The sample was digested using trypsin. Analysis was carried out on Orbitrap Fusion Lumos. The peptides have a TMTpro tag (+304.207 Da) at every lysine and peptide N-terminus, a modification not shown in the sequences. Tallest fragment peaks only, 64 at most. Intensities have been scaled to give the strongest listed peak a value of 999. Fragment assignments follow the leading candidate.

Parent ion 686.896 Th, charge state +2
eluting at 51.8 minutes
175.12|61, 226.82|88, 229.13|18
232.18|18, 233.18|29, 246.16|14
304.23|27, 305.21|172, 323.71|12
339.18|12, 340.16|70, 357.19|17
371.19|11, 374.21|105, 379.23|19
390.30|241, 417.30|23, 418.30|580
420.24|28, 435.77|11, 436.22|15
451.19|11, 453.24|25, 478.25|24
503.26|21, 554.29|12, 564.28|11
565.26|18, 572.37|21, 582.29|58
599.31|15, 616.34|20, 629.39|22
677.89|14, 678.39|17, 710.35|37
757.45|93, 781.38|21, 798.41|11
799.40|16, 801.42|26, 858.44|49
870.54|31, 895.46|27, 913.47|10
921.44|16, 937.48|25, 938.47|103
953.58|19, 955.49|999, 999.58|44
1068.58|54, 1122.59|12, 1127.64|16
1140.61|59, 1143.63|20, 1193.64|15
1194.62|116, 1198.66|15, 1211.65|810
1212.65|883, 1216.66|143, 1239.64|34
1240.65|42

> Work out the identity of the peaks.
175.12 (y1), 246.16 (y2), 374.21 (y3), 503.26 (y4), 616.34 (y5), 801.42 (y7), 858.44 (y8), 955.49 (y9), 478.25 (y9++), 418.30 (b1), 572.37 (b3), 629.39 (b4), 757.45 (b5), 870.54 (b6), 999.58 (b7), 1127.64 (b8), 229.13 (y2-NH3), 357.19 (y3-NH3), 599.31 (y5-NH3), 937.48 (y9-H2O), 938.47 (y9-NH3), 390.30 (a1), 677.89 (precursor-H2O++), 678.39 (precursor-NH3++), 340.16 (PGGQ internal), 371.19 (QLE internal), 453.24 (PGGQL internal), 582.29 (PGGQLE internal), 305.21 (tag ion)

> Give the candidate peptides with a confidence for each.
LPGGQLEQAR (prob. 0.99)

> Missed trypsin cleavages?
No.

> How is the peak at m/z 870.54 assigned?
It is b6 at m/z 870.54: the first 6 residues (LPGGQL), charge 1+.